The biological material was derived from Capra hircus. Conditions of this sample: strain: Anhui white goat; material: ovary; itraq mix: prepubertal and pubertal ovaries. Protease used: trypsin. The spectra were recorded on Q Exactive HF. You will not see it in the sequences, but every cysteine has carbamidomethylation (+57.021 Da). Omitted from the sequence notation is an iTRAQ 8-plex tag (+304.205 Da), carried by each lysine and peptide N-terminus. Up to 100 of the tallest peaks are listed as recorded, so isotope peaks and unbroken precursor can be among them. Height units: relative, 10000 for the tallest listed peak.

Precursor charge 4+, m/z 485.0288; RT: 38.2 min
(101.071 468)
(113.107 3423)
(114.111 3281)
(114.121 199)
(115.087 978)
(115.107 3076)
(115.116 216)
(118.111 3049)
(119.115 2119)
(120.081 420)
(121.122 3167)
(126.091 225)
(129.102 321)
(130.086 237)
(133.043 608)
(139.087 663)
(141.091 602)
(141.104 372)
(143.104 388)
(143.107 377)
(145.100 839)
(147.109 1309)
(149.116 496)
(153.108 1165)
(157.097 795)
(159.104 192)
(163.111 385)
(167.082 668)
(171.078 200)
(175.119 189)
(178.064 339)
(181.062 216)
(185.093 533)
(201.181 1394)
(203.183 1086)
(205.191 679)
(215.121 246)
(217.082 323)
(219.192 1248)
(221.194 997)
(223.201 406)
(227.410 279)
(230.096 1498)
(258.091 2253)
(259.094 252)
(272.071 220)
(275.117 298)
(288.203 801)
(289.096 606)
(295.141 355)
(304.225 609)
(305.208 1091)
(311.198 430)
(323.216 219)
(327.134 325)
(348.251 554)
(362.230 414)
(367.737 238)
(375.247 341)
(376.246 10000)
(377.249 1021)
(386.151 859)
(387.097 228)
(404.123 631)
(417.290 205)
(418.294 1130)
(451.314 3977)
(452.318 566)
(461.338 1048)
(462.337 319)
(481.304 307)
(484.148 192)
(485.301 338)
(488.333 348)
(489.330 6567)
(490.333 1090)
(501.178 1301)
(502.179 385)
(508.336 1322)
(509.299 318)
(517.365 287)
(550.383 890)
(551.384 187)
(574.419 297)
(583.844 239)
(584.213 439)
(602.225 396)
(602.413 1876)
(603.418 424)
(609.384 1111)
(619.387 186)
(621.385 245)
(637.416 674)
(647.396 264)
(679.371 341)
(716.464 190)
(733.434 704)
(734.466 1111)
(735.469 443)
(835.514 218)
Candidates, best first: {"AILPCQDTPSVK": "high"}
Error: -2.7 ppm
Bond coverage: 8 of 11
Observed mass: 1936.086 Da
Residues the ladder does not order: P4-D7
Peak identities: 101.071: imm Q, 113.107: reporter, 114.111: reporter, 114.121: reporter, 115.107: reporter, 115.116: reporter, 118.111: reporter, 119.115: reporter, 121.122: reporter, 133.043: imm C(cam), 305.208: intact tag, 348.251: a1, 367.737: y4²⁺, 376.246: b1, 377.249: b1 iso1, 404.123: int(CQD), 451.314: y1, 452.318: y1 iso1, 461.338: a2, 489.330: b2, 490.333: b2 iso1, 550.383: y2, 551.384: y2 iso1, 574.419: a3, 602.413: b3, 603.418: b3 iso1, 637.416: y3, 734.466: y4, 735.469: y4 iso1, 835.514: y5